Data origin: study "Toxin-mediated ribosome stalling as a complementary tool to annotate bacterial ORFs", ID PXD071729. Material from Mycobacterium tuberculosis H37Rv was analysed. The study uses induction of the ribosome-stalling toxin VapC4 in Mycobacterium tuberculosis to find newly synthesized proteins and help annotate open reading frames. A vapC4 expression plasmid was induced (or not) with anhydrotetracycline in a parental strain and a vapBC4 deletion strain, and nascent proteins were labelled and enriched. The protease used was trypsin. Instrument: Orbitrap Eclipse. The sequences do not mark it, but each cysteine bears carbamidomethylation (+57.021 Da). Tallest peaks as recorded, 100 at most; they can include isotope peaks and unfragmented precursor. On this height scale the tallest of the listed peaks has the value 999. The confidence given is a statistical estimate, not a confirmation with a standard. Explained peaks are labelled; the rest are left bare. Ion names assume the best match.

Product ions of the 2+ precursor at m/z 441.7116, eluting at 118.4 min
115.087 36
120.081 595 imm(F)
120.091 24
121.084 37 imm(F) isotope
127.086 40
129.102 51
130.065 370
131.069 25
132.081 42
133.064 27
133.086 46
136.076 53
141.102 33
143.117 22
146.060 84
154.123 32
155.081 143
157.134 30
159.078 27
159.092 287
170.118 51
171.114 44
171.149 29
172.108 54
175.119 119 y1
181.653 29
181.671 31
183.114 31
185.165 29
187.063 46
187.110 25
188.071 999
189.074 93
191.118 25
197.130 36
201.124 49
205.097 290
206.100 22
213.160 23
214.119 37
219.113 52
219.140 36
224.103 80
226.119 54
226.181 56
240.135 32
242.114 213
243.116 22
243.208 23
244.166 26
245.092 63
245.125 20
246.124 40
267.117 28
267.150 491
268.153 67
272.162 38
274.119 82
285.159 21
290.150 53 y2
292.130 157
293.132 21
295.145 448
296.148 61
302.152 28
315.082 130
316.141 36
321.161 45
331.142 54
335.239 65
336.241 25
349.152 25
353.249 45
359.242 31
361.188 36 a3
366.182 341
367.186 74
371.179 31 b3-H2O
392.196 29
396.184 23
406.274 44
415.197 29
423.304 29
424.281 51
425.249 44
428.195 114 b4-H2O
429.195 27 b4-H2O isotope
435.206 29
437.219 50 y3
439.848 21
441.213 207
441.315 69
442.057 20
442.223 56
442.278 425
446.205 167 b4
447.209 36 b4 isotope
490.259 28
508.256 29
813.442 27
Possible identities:
* (ac)-M(ox)AKGFDR | moderate